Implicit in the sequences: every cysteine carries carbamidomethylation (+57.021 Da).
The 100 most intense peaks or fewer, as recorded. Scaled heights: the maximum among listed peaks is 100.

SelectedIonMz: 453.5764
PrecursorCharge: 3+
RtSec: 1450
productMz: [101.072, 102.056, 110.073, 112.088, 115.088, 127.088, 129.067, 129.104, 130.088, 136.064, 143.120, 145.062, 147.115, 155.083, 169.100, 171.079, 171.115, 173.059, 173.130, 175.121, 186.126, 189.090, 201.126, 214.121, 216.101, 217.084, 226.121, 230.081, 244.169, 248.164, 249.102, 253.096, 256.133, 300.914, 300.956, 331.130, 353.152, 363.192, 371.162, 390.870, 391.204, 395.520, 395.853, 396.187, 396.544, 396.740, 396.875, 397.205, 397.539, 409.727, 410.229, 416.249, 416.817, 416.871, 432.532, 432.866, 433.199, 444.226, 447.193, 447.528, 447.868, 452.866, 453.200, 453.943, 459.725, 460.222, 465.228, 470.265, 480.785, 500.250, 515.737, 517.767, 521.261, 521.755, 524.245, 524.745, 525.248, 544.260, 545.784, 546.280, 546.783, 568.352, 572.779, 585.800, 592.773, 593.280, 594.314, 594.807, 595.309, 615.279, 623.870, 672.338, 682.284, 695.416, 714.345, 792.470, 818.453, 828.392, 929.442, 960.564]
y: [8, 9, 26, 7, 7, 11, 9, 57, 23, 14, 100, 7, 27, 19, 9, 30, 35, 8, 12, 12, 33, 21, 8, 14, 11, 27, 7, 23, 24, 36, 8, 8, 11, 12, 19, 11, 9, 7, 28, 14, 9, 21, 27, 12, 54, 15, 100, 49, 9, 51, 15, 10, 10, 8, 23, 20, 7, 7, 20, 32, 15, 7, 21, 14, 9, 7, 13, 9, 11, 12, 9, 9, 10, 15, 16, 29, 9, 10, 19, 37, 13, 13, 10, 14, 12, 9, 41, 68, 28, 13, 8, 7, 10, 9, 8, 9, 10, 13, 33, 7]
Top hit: AVPGTN(+0.98)TRPTTDK (confidence 98%)
Theoretical neutral mass: 1357.6838 Da
Precursor mass error: +17.4 ppm
Explained intensity: 36%
Cleavages seen: 6 of 12
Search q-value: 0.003
Measured neutral mass: 1357.707 Da
Order not fixed by the main ion series: A1-V2, T5-N6, T7-T10, T11-D12
Peak assignments: 147.115 = y1; 363.192 = y3; 818.453 = y7; 409.727 = y7²⁺; 517.767 = y9²⁺; 546.280 = y10²⁺; 594.807 = y11²⁺; 396.875 = y11³⁺; 171.115 = b2; 129.104 = y1-H2O; 130.088 = y1-NH3; 544.260 = y5-NH3; 585.800 = y11-H2O²⁺; 524.245 = b6-NH3; 143.120 = a2; 256.133 = PGT internal; 371.162 = PGTN(+0.98) internal; 112.088 = immonium R-NH3; 410.229 = y7²⁺+i; 525.248 = b6-NH3+i; 546.783 = y10²⁺+i; 595.309 = y11²⁺+i

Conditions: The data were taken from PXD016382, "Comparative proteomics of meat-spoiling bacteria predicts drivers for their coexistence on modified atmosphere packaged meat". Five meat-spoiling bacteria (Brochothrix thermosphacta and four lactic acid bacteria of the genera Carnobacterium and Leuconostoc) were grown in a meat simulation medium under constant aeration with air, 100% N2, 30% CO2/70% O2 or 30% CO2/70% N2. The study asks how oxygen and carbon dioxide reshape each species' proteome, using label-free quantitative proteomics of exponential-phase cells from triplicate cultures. Conditions of this sample: material: bacterial cells; medium: meat simulation medium; time: exponential growth phase. Proteins were cut into peptides with trypsin. The peptide ions were fragmented by HCD; the mass spectrometer was Q Exactive HF-X.